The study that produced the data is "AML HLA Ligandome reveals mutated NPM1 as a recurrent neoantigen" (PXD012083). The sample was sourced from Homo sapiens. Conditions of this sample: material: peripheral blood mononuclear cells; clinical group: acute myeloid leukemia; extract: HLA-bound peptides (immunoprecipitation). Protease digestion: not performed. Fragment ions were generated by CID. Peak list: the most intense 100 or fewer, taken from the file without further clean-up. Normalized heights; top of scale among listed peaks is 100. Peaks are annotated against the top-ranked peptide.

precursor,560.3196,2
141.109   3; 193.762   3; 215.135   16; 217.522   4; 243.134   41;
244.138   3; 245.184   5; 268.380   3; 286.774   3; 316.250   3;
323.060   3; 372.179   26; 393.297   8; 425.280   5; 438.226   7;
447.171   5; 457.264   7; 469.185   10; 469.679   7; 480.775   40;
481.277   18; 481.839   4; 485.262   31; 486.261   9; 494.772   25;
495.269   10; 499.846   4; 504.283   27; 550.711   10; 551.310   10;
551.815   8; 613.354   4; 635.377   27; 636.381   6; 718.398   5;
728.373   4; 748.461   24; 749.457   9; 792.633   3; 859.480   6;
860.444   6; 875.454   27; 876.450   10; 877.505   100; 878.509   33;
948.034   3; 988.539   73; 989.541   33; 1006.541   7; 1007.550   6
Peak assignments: a2 = 215.14; b2 = 243.13; b2 iso1 = 244.14; y2 = 245.18; b3 = 372.18; b7^2 = 438.23; a4 = 457.26; b4 = 485.26; b4 iso1 = 486.26; b8^2 = 494.77; b8^2 iso1 = 495.27; IKDF internal = 504.28; precursor-18^2 = 551.31; precursor-18^2 iso1 = 551.82; b5 = 613.35; y5 = 635.38; y5 iso1 = 636.38; b6 = 728.37; y6 = 748.46; y7-18 = 859.48; b7 = 875.45; b7 iso1 = 876.45; y7 = 877.51; y7 iso1 = 878.51; b8 = 988.54; b8 iso1 = 989.54; y8 = 1006.54; y8 iso1 = 1007.55
Possible identities: {"IEEIKDFLL": "99%"}
PTMs: none
Chemical formula: C53H86N10O16
Calculated mass: 1118.6223 Da
Mass error: +2.1 ppm
Bonds covered: 8 of 8
Organism: Homo sapiens
Precursor neutral mass: 1118.625 Da